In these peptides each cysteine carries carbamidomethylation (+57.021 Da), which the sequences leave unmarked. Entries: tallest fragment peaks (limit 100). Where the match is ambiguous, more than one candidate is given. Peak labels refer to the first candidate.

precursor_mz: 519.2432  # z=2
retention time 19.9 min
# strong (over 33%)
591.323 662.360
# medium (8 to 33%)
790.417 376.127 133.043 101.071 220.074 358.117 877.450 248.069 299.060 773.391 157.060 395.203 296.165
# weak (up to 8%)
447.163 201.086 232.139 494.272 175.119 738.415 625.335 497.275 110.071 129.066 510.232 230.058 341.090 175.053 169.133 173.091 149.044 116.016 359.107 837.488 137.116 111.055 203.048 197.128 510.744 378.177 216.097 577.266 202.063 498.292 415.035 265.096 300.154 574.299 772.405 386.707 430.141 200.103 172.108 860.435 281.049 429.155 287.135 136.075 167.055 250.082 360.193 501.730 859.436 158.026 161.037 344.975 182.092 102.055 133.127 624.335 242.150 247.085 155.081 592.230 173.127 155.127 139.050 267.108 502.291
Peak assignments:
imm. Q	101.071
a1	133.043
imm. Y	136.075
internal PV-CO	169.133
internal QA-CO	172.108
y1	175.119
internal PV	197.128
internal QA	200.103
internal SQ	216.097
a2	220.074
b2-H2O	230.058
y2	232.139
b2	248.069
internal SQA	287.135
y5++	296.165
b3-H2O	358.117
internal PVY	360.193
b3	376.127
y3-NH3	378.177
y3	395.203
b4-H2O	429.155
b4-NH3	430.141
b4	447.163
y4	494.272
y5-NH3	574.299
y5	591.323
y6	662.360
y7-NH3	773.391
y7	790.417
y8-H2O	859.436
y8	877.450
Proposed peptides: {"CSQAPVYGR": "99%"}
Monoisotopic mass: 1036.4760 Da | Precursor error: -4.0 ppm | Explained intensity: 71% | Protein: E1A-binding protein p400 (EP400, Q96L91) | Protein positions: 1761-1769

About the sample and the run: Material from Homo sapiens was analysed. Conditions of this sample: extract: whole proteome; method: triplex SILAC (light/medium/heavy), basic reversed-phase fractionation, Q Exactive; silac mix: light lenalidomide 1 uM, medium lenalidomide 10 uM, heavy DMSO; fraction: 11. Digestion of the proteins employed trypsin. Fragmentation: HCD.